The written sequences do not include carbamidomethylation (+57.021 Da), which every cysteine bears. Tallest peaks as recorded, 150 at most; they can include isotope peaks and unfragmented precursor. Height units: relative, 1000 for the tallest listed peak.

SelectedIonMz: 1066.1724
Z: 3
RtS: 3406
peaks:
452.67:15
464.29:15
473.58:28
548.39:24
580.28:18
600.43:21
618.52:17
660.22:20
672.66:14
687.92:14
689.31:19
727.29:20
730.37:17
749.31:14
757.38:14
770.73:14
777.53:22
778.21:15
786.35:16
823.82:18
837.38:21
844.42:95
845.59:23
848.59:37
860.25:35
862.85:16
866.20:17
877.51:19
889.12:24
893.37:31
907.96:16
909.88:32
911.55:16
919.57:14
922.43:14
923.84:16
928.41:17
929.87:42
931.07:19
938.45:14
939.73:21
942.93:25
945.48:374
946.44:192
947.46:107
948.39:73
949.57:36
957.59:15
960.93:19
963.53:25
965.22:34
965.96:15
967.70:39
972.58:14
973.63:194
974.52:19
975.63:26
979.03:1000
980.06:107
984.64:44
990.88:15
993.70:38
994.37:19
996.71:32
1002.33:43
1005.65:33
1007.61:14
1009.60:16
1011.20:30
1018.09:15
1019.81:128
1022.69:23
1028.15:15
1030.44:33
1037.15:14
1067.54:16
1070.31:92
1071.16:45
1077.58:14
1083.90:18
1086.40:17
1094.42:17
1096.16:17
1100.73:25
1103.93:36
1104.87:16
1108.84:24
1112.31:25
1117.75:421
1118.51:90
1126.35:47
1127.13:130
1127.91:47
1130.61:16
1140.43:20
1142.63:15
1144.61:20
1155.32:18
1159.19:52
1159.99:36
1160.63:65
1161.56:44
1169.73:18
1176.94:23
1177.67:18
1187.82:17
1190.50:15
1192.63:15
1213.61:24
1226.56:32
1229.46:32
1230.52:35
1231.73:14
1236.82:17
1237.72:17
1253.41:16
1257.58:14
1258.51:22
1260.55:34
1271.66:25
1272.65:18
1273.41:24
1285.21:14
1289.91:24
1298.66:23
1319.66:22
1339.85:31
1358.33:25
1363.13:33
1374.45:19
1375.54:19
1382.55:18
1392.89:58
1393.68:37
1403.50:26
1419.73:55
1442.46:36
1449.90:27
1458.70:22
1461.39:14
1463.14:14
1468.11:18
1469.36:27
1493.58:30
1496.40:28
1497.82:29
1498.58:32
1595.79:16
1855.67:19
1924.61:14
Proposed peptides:
1. NFPPSQDASGDLYTTSS[Formyl]QLTLPATQCLAGK | 20%
2. NFPPSQDASGDLYTTS[Formyl]SQLTLPATQCLAGK | 10%
3. NFPPSQDASGDLYTT[Formyl]SSQLTLPATQCLAGK | 5%
The doubt is over which residue is modified.
Observed mass: 3195.495 Da
Fragment matches, assuming the first:
m/z 548.39: y_5
m/z 777.53: y_7
m/z 844.42: y_16-NH3 2+
m/z 848.59: y_8
m/z 945.48: y_9
m/z 946.44: y_9 13C
m/z 1019.81: b_19 2+
m/z 1070.31: b_20 2+
m/z 1117.75: b_21-H2O 2+
m/z 1127.13: y_21 2+
m/z 1229.46: b_12
m/z 1419.73: y_27 2+
m/z 1493.58: b_14

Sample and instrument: The sample derives from Homo sapiens. The study identifies human serum proteins that bind the snake-derived antimicrobial peptide Ctn[15-34], to understand its serum stability. Serum proteins were captured by affinity purification using a biotinylated Ahx-Ctn[15-34] bait, compared with control pull-downs, in triplicate. Conditions of this sample: material: serum; extract: affinity purification. Protein cleavage by trypsin. MS instrument: LTQ Orbitrap Velos | fragmentation: CID. MS2 resolution: low (0.5 m/z tolerance).